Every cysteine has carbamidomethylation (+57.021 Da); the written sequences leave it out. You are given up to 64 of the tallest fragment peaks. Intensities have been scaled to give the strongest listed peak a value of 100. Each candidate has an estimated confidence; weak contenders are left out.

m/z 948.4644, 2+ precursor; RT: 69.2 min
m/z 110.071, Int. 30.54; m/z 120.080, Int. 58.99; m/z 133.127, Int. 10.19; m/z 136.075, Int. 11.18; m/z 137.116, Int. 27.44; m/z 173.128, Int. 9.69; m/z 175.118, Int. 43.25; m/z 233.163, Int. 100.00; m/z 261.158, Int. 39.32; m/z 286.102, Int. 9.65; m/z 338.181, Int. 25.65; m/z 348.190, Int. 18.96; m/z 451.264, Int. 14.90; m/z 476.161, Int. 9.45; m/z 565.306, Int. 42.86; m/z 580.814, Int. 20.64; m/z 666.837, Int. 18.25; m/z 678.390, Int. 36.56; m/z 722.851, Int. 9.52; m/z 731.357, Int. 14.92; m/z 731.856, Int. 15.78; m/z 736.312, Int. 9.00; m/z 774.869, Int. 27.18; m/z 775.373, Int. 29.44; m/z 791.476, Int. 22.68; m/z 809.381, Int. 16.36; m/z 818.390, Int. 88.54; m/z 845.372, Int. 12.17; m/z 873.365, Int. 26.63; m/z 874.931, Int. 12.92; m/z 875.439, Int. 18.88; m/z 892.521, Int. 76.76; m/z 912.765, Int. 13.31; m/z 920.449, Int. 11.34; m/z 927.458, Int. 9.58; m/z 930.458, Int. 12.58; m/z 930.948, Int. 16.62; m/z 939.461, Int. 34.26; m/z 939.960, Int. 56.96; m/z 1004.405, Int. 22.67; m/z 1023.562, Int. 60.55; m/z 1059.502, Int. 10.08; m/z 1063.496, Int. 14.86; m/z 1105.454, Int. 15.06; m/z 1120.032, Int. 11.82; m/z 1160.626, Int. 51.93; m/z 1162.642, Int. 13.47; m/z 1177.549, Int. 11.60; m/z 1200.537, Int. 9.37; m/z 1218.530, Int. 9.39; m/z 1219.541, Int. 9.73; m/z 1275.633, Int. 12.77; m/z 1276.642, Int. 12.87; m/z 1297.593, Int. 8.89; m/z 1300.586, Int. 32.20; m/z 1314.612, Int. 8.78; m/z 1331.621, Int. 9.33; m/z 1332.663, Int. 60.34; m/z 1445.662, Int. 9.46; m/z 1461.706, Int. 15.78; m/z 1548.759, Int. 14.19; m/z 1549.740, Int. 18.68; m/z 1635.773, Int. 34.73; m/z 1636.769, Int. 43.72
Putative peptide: FISSEGDHMTLLNIYR
P(correct): 99%
Intensity explained: 83% | Residues the ladder does not order: none
Ions assigned:
| m/z | ion |
|---|---|
| 110.071 | immonium H |
| 120.080 | immonium F |
| 136.075 | immonium Y |
| 175.118 | y1+ |
| 233.163 | a2+ |
| 261.158 | b2+ |
| 338.181 | y2+ |
| 348.190 | b3+ |
| 451.264 | y3+ |
| 565.306 | y4+ |
| 580.814 | y9++ |
| 666.837 | y11++ |
| 678.390 | y5+ |
| 722.851 | y12-NH3++ |
| 731.357 | y12++ |
| 731.856 | y12++ isotope |
| 736.312 | b7+ |
| 774.869 | y13++ |
| 775.373 | y13++ isotope |
| 791.476 | y6+ |
| 809.381 | y14-H2O++ |
| 818.390 | y14++ |
| 845.372 | a8+ |
| 873.365 | b8+ |
| 874.931 | y15++ |
| 875.439 | y15++ isotope |
| 892.521 | y7+ |
| 939.461 | precursor-H2O++ |
| 939.960 | precursor-NH3++ |
| 1004.405 | b9+ |
| 1023.562 | y8+ |
| 1105.454 | b10+ |
| 1160.626 | y9+ |
| 1200.537 | b11-H2O+ |
| 1218.530 | b11+ |
| 1219.541 | b11+ isotope |
| 1275.633 | y10+ |
| 1276.642 | y10+ isotope |
| 1331.621 | b12+ |
| 1332.663 | y11+ |
| 1445.662 | b13+ |
| 1461.706 | y12+ |
| 1635.773 | y14+ |
| 1636.769 | y14+ isotope |

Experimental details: Sample organism: Homo sapiens. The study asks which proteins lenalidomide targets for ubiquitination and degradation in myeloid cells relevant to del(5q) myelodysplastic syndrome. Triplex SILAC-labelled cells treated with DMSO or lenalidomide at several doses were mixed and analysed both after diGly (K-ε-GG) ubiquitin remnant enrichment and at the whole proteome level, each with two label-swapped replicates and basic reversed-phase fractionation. Recorded for this sample: extract: whole proteome; method: triplex SILAC (light/medium/heavy), basic reversed-phase fractionation, Q Exactive; silac mix: light lenalidomide 1 uM, medium lenalidomide 10 uM, heavy DMSO; fraction: 23. Proteolysis: trypsin. Fragmentation was done with HCD.